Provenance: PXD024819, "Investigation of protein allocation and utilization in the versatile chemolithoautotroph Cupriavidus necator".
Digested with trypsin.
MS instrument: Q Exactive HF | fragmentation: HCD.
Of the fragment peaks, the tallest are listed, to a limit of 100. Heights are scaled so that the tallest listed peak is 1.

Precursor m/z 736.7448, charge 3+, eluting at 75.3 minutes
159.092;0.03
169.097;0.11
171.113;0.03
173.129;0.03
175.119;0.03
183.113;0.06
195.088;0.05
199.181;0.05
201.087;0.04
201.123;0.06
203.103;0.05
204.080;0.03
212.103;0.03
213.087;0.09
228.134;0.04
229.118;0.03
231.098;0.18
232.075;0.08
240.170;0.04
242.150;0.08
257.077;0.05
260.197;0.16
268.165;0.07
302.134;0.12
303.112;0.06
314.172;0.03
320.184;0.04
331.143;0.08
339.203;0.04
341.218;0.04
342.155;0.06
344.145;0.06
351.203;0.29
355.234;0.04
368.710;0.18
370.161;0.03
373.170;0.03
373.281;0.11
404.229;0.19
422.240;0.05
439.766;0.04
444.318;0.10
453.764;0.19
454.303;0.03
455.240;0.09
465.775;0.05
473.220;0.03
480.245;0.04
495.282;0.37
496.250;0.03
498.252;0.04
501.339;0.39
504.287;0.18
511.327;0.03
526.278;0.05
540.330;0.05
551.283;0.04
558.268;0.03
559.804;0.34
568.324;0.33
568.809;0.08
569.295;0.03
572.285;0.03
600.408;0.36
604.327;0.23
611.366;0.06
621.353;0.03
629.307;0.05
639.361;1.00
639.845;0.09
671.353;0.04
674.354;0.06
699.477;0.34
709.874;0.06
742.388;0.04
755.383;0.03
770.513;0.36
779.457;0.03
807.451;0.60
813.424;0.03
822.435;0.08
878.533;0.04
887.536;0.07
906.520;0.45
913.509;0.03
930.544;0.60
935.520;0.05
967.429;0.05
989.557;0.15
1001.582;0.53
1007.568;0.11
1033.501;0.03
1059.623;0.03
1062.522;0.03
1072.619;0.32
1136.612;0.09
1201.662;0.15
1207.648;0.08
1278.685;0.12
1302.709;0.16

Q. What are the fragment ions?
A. y2 +LK at 260.197, y3 +L at 373.281, y4 +A at 444.318, y5 +G at 501.339, y6 +V at 600.408, y7 +V at 699.477, y8 +A at 770.513, y9 +C[Carbamidomethyl] at 930.544, y9²⁺ at 465.775, y10 +A at 1001.582, y11 +A at 1072.619, y12 +E at 1201.662, y13 +T at 1302.709, b2 +HG at 195.088, b3 +F at 342.155, b4 +L at 455.240, b5 +I at 568.324, b6 +A at 639.361, b6²⁺ at 320.184, b7²⁺ +P at 368.710, b8 +A at 807.451, b8²⁺ at 404.229, b9 +V at 906.520, b9²⁺ at 453.764, b10 +T at 1007.568, b10²⁺ at 504.287, b11 +E at 1136.612, b11²⁺ at 568.809, b12 +A at 1207.648, b12²⁺ at 604.327, b13 +A at 1278.685, b13²⁺ at 639.845, b15²⁺ +C[Carbamidomethyl]A at 755.383, y9-NH3 at 913.509, b6-H2O at 621.353, b10-H2O at 989.557, b10-H2O²⁺ at 495.282, b11-H2O²⁺ at 559.804, a5 at 540.330, a6 at 611.366, a8 at 779.457, int(AP) at 169.097, int(AV) at 171.113, int(VT-CO) at 173.129, int(VT-H2O) at 183.113, int(EA) at 201.087, int(VT) at 201.123, int(TE-CO) at 203.103, int(AC[Carbamidomethyl]-CO) at 204.080, int(TE-H2O) at 213.087, int(VGA) at 228.134, int(TE) at 231.098, int(AC[Carbamidomethyl]) at 232.075, int(GAL) at 242.150, int(PAV) at 268.165, int(TEA) at 302.134, int(AAC[Carbamidomethyl]) at 303.112, int(C[Carbamidomethyl]AV) at 331.143, int(APAV) at 339.203, int(VGAL) at 341.218, int(GALL) at 355.234, int(TEAA) at 373.170, int(PAVTEA) at 569.295

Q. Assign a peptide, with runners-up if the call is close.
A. HGFLIAPAVTEAAC[Carbamidomethyl]AVVGALLK (prob. 0.99)

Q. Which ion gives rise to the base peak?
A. The signal at m/z 639.361 corresponds to b6, namely the first 6 residues (HGFLIA), charge 1+.

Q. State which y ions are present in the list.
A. y2, y3, y4, y5, y6, y7, y8, y9, y10, y11, y12 and y13.

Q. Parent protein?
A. D-amino-acid oxidase (thiO, Q0KF33), residues 338 to 359.